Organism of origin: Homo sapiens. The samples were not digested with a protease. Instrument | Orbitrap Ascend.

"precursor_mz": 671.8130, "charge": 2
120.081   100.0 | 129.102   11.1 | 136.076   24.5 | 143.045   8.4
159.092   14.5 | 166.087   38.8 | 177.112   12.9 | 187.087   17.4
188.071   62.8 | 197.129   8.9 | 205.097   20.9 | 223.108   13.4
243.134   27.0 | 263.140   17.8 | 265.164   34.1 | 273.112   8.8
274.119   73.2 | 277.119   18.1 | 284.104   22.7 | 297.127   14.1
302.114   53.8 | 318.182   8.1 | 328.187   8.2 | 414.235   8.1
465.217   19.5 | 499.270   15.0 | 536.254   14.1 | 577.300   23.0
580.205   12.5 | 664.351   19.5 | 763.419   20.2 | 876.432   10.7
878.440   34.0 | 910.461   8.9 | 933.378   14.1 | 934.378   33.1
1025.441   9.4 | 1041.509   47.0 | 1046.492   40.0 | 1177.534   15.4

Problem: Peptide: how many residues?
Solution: 11 amino acid residues.

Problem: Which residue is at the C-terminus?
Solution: It is phenylalanine (F).

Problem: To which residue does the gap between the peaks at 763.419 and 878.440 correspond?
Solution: Delta = 115.021; match: aspartate (D) (residue mass 115.027).

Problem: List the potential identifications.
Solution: DWYDVKAPAMF
Estimated confidence: 99%

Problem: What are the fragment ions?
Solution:
ion	m/z
y(1)	166.087
y(2)	297.127
y(4)	465.217
y(5)	536.254
y(6)	664.351
y(7)	763.419
y(8)	878.440
y(9)	1041.509
b(2)	302.114
b(4)	580.205
b(9)	1046.492
b(10)	1177.534
b(2)-H2O	284.104
a(2)	274.119
internal DVKA	414.235
F immonium	120.081
Y immonium	136.076
W immonium	159.092

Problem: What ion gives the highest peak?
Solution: Identity of m/z 120.081: F immonium - the immonium ion of phenylalanine.